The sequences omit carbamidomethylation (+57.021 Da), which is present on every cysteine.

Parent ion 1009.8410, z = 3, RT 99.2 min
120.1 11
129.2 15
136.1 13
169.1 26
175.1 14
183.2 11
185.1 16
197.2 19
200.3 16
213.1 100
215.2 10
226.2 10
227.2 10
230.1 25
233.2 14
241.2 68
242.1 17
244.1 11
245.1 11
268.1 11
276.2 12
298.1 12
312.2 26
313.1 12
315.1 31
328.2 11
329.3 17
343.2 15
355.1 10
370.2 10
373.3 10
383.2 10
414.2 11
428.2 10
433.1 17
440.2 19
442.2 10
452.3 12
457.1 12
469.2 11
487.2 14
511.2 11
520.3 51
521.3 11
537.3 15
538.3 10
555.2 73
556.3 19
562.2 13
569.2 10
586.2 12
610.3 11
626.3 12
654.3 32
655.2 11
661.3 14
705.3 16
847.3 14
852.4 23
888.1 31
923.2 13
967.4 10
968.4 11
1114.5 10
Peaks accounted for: 276.2 y2 +EK | 520.3 y4 +PF | 705.3 y6 +GK | 852.4 y7 +F | 967.4 y8 +D | 1114.5 y9 +F | 888.1 y15++ | 241.2 b2 +(+26)-TL | 312.2 b3 +A | 440.2 b4 +Q | 555.2 b5 +D | 654.3 b6 +V | 213.1 a2 | 626.3 a6 | 120.1 imm. F | 136.1 imm. Y | 521.3 y4 13C | 556.3 b5 13C | 655.2 b6 13C
Best hit: (+26)-TLAQDVLGTTQVPYGDEVFDFGKPFEK - 40% or none of these - 60%
Neutral mass: 3026.501 Da

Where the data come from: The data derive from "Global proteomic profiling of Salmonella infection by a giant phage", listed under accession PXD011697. Sample organism: Salmonella phage SPN3US. Sample conditions: material: cells; medium: M9CA medium with glucose. The protease used was trypsin. Mass spectrometer: Orbitrap Fusion Lumos. Fragment tolerance: 0.5 m/z.